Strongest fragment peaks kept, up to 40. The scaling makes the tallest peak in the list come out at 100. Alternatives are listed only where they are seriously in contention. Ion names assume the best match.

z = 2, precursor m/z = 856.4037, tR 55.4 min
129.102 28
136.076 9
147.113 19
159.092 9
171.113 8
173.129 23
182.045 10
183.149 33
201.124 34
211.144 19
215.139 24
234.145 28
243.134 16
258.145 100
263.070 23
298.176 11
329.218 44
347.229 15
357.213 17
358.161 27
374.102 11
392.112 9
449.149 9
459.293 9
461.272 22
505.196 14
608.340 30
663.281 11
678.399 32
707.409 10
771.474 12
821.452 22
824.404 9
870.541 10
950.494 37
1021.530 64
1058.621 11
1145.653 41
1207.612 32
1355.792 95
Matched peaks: y1-H2O at 129.102, y1 at 147.113, imm W at 159.092, internal LS-CO at 173.129, internal LS at 201.124, a2 at 215.139, y2 at 234.145, b2 at 243.134, internal DM[Oxidation] at 263.070, y3-H2O at 329.218, y3 at 347.229, b3 at 358.161, internal EDM[Oxidation]-H2O at 374.102, internal EDM[Oxidation] at 392.112, internal DM[Oxidation]W at 449.149, y4 at 461.272, b4 at 505.196, y5 at 608.340, y6 at 707.409, y7 at 821.452, p-CH4SO^2+ at 824.404, y8 at 950.494, y9 at 1021.530, y10 at 1207.612
Suggested sequence: LEDM[Oxidation]WAENVFNLSK
Probability: 99%
Other contenders: none
Modified residues: oxidation on M4
Molecular formula: C76H114N18O25S
Monoisotopic mass: 1710.7923 Da
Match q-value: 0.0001
Precursor neutral mass: 1710.793 Da
Stretches of unproven order: L1-E2

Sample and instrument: Species of origin: Synechocystis sp. PCC 6803 substr. GT-I. Sample conditions: strain: PCC 6803 substrain GT-I; material: cells; medium: BG-11; setting: turbidostat photobioreactor, artificial day-night light regime, 7% CO2. Digestion: trypsin. Acquisition: HCD on Q Exactive HF.